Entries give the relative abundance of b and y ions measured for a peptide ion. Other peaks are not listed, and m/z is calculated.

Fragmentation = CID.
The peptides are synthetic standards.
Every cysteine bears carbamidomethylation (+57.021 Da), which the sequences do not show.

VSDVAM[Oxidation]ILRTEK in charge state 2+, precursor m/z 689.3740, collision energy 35
302.135 33 b3
377.203 25 y3
453.758 8 y7++
472.240 17 b5
489.276 17 y8++
501.276 8 b9++
533.304 75 y4
538.810 100 y9++
596.324 58 y10++
616.321 8 b11++
619.276 8 b6
639.840 75 y11++
646.388 75 y5
732.360 17 b7
759.472 42 y6
845.444 8 b8
906.508 42 y7
977.545 67 y8
1001.545 33 b9
1102.593 17 b10
1231.635 58 b11

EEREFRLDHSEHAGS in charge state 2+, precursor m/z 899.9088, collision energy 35
371.167 6 y4
415.194 2 b3
500.210 3 y5
538.262 2 b8++
544.236 6 b4
587.242 4 y6
606.791 1 b9++
650.307 1 b10++
691.305 2 b5
714.829 9 b11++
724.301 100 y7
770.866 23 y13++
783.358 5 b12++
818.877 5 b13++
835.388 40 y14++
839.328 5 y8
847.406 17 b6
952.412 3 y9
960.490 7 b7
1075.517 80 b8
1212.576 2 b9
1255.581 9 y11
1384.624 2 y12
1428.650 3 b11

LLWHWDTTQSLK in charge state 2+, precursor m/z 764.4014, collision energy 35
260.197 1 y2
347.229 6 y3
413.255 3 b3
475.287 3 y4
550.314 18 b4
558.278 51 y9++
576.335 43 y5
591.291 1 b9++
634.807 5 b10++
651.317 100 y10++
677.383 22 y6
691.349 3 b11++
707.859 23 y11++
736.393 21 b5
792.410 35 y7
851.420 13 b6
952.468 4 b7
978.489 97 y8
1053.515 3 b8
1115.548 42 y9
1181.574 5 b9
1268.606 4 b10
1301.627 9 y10
1381.690 4 b11